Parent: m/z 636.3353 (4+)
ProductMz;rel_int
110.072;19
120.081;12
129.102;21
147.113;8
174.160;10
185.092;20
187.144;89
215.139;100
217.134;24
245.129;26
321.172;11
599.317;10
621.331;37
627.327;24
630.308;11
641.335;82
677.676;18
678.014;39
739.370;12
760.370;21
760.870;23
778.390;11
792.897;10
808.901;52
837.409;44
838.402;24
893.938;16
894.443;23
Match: TLIPSPFLGPPYSSVAHHPPGGTGR
Conf.: 90%
Alternatives: n/a
Modified residues: none
Intensity explained: 77%
Bonds covered: 8 of 24
Interpreted peaks: {"641.335": "y7", "321.172": "y7^2+", "778.390": "y8", "630.308": "y13^2+", "760.370": "y15^2+", "808.901": "y16^2+", "837.409": "y17^2+", "677.676": "y20^3+", "215.139": "b2", "187.144": "a2", "185.092": "PS internal", "217.134": "PF-CO internal", "245.129": "PF internal", "599.317": "PSPFLG internal", "110.072": "Imm-H", "120.081": "Imm-F", "678.014": "y20^3+ 13C", "760.870": "y15^2+ 13C"}

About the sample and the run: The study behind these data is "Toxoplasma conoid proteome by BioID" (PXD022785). The sample was sourced from Toxoplasma gondii RH. Conditions of this sample: strain: RH Δku80 TATi; material: tachyzoites; treatment: biotin; dose: 150 µM; time: 24 h; medium: ED1 medium in human foreskin fibroblasts; extract: streptavidin pulldown. Proteins were proteolysed with trypsin. The peptides were measured on Q Exactive.